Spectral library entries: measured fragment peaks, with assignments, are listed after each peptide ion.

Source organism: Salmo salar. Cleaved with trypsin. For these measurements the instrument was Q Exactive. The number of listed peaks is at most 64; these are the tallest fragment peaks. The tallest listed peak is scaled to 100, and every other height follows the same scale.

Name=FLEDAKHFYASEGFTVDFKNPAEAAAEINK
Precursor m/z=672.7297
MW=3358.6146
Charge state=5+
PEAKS
171.1493 = 15%
173.1288 = 31%
197.1288 = 13%
201.0872 = 25% "internal AE"
210.0253 = 35%
213.1597 = 8%
215.1391 = 17%
226.1192 = 29%
228.1347 = 38% "internal IN"
233.1647 = 100% "a2"
242.1510 = 14%
244.1653 = 28%
261.1577 = 90% "b2"
272.1241 = 15% "internal AEA"
276.1715 = 18% "internal FK"
298.1406 = 15% "internal PAE"
315.2032 = 21%
343.1621 = 16% "internal AEAA"
360.1936 = 8%
374.2397 = 37% "y3"
390.2089 = 14% "b3"
415.2306 = 22%
473.2750 = 14%
485.2741 = 12% "y4-18"
503.2837 = 41% "y4"
527.2686 = 8%
543.2875 = 17%
574.3196 = 73% "y5"
583.3192 = 21%
604.3115 = 15%
612.2945 = 13%
640.2997 = 8%
645.3571 = 55% "y6"
656.3810 = 12%
688.3438 = 15%
716.3978 = 57% "y7"
719.8253 = 11% "b12^2"
748.3496 = 41% "b13^2"
759.3861 = 22% "y14^2"
765.3812 = 8%
783.3580 = 11%
785.4105 = 16%
802.3878 = 18%
807.8866 = 19%
821.8786 = 17% "b14^2"
822.3801 = 21% "b14^2 iso1"
823.4124 = 26% "b7-18"
845.4370 = 71% "y8"
863.4055 = 19% "b15-18^2"
872.3977 = 14% "b15^2"
872.9112 = 19%
891.4083 = 13%
914.4534 = 21%
962.4510 = 17%
979.9426 = 26%
988.4789 = 14% "b8"
1013.5258 = 52% "y10"
1035.4779 = 14%
1053.4957 = 18%
1107.5331 = 8%
1127.5575 = 17% "y11"
1222.5847 = 8% "b10"
1223.5905 = 16%
1236.5402 = 16%
//
ID confidence: 0.99

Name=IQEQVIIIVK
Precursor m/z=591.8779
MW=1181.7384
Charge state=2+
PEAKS
197.1280 = 40%
210.0251 = 38%
225.1228 = 56% "b2-17"
242.1492 = 100% "b2"
246.1805 = 66% "y2"
258.1077 = 49% "internal QE"
326.2434 = 40% "internal VII"
339.1655 = 42% "internal EQV-18"
357.1763 = 64% "internal EQV"
359.2638 = 67% "y3"
369.1392 = 63%
439.3268 = 20% "internal VIII"
452.2502 = 37%
468.2077 = 57%
470.2600 = 67% "internal EQVI"
472.3492 = 75% "y4"
526.3281 = 49% "y9-18^2"
581.2932 = 42% "b5-17"
583.3451 = 56%
585.4321 = 63% "y5"
598.3134 = 19% "b5"
655.3763 = 15%
684.5021 = 42% "y6"
693.3935 = 27% "b6-18"
696.4301 = 27%
711.4012 = 11% "b6"
758.3193 = 9%
761.4023 = 10%
795.5325 = 18% "y7-17"
806.4782 = 13% "b7-18"
812.5544 = 32% "y7"
848.4431 = 16%
867.4080 = 4%
895.4067 = 5%
906.5478 = 5%
923.5891 = 12% "y8-18"
941.6010 = 93% "y8"
1052.6326 = 28% "y9-17"
1069.6581 = 13% "y9"
//
ID confidence: 0.99

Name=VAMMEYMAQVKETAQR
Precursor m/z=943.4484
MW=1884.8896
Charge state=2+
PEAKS
171.1120 = 17% "b2"
175.1184 = 32% "y1"
178.0527 = 11%
210.0245 = 97%
244.1650 = 36%
257.1307 = 15%
302.1522 = 38% "b3"
315.2023 = 8%
322.1439 = 7%
334.1209 = 9%
348.8332 = 7%
357.1902 = 8% "y3-17"
424.1492 = 14% "internal MEY"
431.1950 = 11%
443.1871 = 8%
457.7563 = 9%
475.2610 = 35% "y4"
500.0888 = 13%
604.3060 = 17% "y5"
662.8307 = 16% "y11^2"
732.3971 = 71% "y6"
810.4037 = 10%
821.3970 = 11%
831.4677 = 50% "y7"
959.5234 = 49% "y8"
1030.5569 = 100% "y9"
1041.4630 = 10%
1064.5399 = 13%
1126.8127 = 10%
1161.6057 = 75% "y10"
1263.0850 = 10%
1324.6526 = 59% "y11"
1453.6974 = 43% "y12"
1585.7838 = 11%
//
ID confidence: 0.99